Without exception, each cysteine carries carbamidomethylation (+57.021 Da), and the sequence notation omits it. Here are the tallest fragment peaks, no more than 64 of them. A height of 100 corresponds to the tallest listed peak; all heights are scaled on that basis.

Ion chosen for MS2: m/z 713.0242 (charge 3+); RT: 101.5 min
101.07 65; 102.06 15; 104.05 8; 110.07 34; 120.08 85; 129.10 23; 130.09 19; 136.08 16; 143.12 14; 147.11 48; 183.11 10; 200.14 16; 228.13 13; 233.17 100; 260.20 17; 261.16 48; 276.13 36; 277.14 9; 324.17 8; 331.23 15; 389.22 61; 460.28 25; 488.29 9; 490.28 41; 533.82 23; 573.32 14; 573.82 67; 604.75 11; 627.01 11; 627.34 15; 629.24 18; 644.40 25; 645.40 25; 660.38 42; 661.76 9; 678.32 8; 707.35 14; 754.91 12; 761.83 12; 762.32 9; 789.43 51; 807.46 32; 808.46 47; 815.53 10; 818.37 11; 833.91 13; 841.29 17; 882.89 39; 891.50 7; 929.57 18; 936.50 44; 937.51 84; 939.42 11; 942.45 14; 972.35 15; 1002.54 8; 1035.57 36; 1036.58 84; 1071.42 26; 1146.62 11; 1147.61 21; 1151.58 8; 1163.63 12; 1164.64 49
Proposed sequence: SVHITFSSFENVEGLPAFR, 90%
Modified residues: none | Formula: C98H145N25O29 | Precursor mass error: -6.2 ppm | Matched intensity: 17% | Protein: Lysosome membrane protein 2 (Scarb2, O35114) | Protein's organism: Mus musculus | Order taken from the database: S1-H3, I4-E10, N11-V12, G14-L15, P16-R19
What each peak is:
102.06: imm(E)
110.07: imm(H)
120.08: imm(F)
324.17: b3+
490.28: y4+
660.38: y6+
707.35: p-NH3+++
789.43: y7+
1002.54: y9+

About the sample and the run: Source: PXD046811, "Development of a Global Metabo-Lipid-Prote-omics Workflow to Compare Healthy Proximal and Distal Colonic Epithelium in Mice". The sample material stems from Mus musculus. Recorded for this sample: genotype: wild type; health: healthy. The sample was digested using trypsin. Note that the data were acquired on Q Exactive HF-X with HCD fragmentation.